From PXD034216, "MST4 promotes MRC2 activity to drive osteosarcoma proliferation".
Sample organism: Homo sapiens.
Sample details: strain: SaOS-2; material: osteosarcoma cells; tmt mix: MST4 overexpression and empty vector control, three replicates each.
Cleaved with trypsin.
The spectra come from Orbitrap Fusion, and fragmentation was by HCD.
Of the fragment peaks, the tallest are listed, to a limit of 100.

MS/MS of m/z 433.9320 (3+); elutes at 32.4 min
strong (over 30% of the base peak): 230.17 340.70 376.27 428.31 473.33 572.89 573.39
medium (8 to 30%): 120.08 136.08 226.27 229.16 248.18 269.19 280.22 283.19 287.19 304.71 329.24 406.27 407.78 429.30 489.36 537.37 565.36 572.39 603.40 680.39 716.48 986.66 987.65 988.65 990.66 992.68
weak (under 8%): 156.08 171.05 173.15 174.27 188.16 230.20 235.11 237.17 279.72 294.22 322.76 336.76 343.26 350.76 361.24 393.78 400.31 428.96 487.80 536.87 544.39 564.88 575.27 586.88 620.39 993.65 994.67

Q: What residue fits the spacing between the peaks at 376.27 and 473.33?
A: The gap comes to 97.06. The residue that fits is proline (P), residue mass 97.05.

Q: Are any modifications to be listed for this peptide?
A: Yes, modified as follows: a TMT 6/10/11-plex tag on the N-terminus and a TMT 6/10/11-plex tag on K7.

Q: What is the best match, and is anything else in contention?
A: (tmt)-VVHDFPK(tmt)
Confidence: very strong

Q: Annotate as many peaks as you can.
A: imm. F (120.08), whole tag (230.17), y2^2 (237.17), b3^2 (283.19), b1 (329.24), b4^2 (340.70), y1 (376.27), a2 (400.31), b2 (428.31), y2 (473.33), a3 (537.37), b3 (565.36), b4 (680.39)

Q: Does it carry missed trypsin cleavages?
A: None.

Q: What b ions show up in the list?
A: b1, b2, b3 and b4.

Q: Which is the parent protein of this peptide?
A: STE20-related kinase adapter protein alpha (STRADA, Q7RTN6), residues 229 to 235.